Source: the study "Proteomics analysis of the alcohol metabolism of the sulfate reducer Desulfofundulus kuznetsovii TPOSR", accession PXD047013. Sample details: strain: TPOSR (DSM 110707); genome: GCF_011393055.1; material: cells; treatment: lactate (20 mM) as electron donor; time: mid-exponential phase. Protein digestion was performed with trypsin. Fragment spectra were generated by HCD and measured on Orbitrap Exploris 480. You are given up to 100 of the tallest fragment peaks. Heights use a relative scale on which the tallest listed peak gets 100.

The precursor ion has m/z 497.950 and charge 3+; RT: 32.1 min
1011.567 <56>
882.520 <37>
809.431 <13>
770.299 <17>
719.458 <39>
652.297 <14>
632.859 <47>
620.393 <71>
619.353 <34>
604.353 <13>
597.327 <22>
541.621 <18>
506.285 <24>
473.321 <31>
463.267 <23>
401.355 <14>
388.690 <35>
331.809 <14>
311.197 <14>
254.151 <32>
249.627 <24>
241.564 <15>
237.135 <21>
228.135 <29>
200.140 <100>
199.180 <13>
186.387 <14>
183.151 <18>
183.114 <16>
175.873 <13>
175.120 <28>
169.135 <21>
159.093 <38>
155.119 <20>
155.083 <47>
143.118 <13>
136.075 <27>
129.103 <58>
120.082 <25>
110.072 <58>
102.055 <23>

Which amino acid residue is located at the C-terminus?
Arginine, i.e. R.

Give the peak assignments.
- 175.120: y1 +R
- 473.321: y4 +AVK
- 620.393: y5 +F
- 719.458: y6 +V
- 882.520: y7 +Y
- 1011.567: y8 +E
- 506.285: y8^2
- 604.353: y10^2 +PV
- 632.859: y11^2 +G
- 228.135: b2 +NL
- 463.267: b5-18
- 200.140: a2
- 155.083: internal GP
- 254.151: internal GPV
- 102.055: imm(E)
- 120.082: imm(F)
- 136.075: imm(Y)

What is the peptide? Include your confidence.
NLGPVEYVFAVKR - 99%

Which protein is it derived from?
Glycine--tRNA ligase beta subunit (glyS, A0A1M6A5V4, Desulfofundulus thermosubterraneus), residues 109 to 121.

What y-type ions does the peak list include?
y1, y4, y5, y6, y7, y8, y10 and y11.

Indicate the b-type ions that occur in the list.
b2.